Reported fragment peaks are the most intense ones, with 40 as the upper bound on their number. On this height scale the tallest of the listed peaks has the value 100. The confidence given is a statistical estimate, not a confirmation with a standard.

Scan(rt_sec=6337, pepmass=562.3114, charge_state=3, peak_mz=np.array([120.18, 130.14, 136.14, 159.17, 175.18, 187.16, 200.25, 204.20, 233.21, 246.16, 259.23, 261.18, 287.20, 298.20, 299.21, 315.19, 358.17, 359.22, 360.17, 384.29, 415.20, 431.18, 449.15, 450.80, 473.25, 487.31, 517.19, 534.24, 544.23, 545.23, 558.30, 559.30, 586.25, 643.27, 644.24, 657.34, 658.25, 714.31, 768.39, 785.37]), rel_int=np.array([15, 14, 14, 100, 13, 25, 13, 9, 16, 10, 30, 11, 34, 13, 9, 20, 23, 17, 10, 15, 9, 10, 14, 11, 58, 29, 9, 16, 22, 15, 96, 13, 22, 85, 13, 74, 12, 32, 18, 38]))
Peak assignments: 175.18 -> y_1 +R, 246.16 -> y_2 +A, 359.22 -> y_3 +L, 487.31 -> y_4 +Q, 558.30 -> y_5 +A, 657.34 -> y_6 +V, 785.37 -> y_7 +Q, 287.20 -> b_2 +(+26.02)-IF, 358.17 -> b_3 +A, 473.25 -> b_4 +D, 586.25 -> b_5 +L, 643.27 -> b_6 +G, 714.31 -> b_7 +A, 450.80 -> b_8^2 +W, 768.39 -> y_7-17, 259.23 -> a_2, 120.18 -> F immonium, 159.17 -> W immonium, 559.30 -> y_5 13C, 644.24 -> b_6 13C, 658.25 -> y_6 13C
Putative IDs:
1. (+26.02)-IFADLGAWQVAQLAR (90%)
PTMs: an acetaldehyde adduct on the N-terminus
Precursor mass error: +1.6 ppm
Explained intensity: 74%
Bond coverage: 13 of 14
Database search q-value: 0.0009
Stretches of unproven order: I1-F2

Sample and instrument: The sample originates from Salmonella phage SPN3US. Conditions of this sample: material: cells; medium: M9CA medium with glucose. Peptides were generated by digestion with trypsin. Measured on Orbitrap Fusion Lumos. MS2 resolution: low (0.5 m/z tolerance).